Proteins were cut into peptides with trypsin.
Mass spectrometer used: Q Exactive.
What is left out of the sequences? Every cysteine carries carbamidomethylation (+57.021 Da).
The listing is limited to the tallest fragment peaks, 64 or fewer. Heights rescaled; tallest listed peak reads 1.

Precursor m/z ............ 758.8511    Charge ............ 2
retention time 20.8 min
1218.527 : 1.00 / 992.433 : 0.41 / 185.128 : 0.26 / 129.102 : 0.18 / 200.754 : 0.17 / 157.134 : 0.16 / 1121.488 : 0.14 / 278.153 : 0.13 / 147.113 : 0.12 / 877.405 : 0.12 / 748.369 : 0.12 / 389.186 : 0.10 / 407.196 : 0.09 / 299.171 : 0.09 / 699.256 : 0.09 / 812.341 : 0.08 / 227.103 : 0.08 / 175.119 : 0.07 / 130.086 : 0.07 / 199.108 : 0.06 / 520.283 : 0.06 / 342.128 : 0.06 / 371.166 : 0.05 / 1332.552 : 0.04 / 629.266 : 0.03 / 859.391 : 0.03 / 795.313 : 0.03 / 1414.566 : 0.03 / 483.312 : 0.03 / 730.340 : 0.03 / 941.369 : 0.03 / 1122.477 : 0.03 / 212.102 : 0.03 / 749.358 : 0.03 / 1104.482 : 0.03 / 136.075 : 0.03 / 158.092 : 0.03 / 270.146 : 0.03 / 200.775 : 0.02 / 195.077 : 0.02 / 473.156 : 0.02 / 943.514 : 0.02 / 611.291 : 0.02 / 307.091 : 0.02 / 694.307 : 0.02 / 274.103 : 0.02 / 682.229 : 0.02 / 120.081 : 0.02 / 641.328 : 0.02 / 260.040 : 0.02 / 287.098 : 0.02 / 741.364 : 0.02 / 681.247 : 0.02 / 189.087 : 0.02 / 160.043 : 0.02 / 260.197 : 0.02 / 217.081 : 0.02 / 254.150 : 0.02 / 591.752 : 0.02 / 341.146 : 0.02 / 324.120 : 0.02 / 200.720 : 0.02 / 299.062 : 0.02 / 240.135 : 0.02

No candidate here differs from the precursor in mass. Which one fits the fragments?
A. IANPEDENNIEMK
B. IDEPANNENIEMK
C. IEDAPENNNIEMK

IANPEDENNIEMK, candidate A.

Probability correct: 0.99
Interpreted peaks:
y1-18	129.102
y1-17	130.086
y1	147.113
a2	157.134
b2	185.128
internal PE-28	199.108
internal NP	212.102
internal PE	227.103
y2	278.153
b3	299.171
internal PED-18	324.120
internal NPE	341.146
internal PED	342.128
y3-18	389.186
y3	407.196
y4	520.283
internal PEDENN	699.256
y6	748.369
y7-18	859.391
y7	877.405
y8	992.433
y9	1121.488
y10	1218.527